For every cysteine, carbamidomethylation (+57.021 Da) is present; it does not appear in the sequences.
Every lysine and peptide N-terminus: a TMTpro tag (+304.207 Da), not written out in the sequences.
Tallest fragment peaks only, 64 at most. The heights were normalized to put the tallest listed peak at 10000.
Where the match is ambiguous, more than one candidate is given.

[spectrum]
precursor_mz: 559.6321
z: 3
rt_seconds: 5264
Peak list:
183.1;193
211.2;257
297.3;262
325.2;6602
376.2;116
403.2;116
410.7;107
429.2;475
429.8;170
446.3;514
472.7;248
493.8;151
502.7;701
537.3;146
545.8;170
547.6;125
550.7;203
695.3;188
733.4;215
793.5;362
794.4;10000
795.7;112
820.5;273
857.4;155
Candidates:
1) LWESPDELLDR, probability 90%
Mods: only the fixed ones
Explained intensity: 6%
Backbone bonds with an ion: 2 of 10
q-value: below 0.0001
Protein match: Bifunctional deaminase-reductase domain protein (KY5_0220, A0A291Q165)
Location: 185-195
Species: Streptomyces formicae
Measured neutral mass: 1675.874 Da
Residues the ladder does not order: L1-E3, P5-R11
Fragment matches:
ion	m/z
y7²⁺	429.2
y8²⁺	472.7
b3	733.4
b4	820.5
y7	857.4

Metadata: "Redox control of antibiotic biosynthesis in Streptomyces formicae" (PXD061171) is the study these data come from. Sampled organism(s): Streptomyces formicae. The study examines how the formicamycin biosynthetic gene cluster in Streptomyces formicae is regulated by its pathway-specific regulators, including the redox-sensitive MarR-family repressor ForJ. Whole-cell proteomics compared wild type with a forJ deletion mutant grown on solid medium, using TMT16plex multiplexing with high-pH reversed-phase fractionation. Digestion was done with trypsin. Spectra were acquired by CID fragmentation; the instrument was Orbitrap Eclipse. Fragments were measured at unit resolution, so match them within 0.5 m/z.